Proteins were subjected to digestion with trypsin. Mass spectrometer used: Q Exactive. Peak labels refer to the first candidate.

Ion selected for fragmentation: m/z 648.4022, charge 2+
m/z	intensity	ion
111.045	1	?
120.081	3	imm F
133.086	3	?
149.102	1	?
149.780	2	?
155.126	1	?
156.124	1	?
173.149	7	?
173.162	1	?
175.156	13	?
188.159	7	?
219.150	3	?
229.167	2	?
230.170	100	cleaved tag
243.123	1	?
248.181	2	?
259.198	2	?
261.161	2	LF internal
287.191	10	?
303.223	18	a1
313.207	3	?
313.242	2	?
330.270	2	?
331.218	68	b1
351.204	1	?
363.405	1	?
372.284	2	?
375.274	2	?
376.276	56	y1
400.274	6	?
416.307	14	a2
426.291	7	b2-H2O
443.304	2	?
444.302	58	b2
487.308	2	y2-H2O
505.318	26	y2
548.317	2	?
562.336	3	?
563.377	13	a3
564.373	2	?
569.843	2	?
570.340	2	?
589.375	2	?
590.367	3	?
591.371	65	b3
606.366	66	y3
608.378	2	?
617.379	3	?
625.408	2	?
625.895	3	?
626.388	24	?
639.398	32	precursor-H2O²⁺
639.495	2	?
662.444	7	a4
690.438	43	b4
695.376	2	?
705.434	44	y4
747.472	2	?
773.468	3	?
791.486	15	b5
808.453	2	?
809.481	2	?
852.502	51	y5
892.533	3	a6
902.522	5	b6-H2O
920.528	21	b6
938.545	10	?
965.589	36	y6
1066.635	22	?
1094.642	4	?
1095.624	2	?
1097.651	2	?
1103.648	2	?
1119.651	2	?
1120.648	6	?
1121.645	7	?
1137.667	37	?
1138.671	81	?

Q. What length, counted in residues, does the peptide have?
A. The peptide is 7 residues long.

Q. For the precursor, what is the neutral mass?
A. From (m/z − 1.00728) × 2 we get 1294.790 Da.

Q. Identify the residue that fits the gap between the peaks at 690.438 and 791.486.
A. Gap: 101.048 | Match: threonine (T) | Residue mass: 101.048

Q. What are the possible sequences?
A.
  [+229.1629]-TLFVTEK[+229.1629] [high]

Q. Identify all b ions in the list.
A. b1, b2, b3, b4, b5 and b6.

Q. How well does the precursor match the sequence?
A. -0.3 ppm, based on a calculated m/z of 648.4024.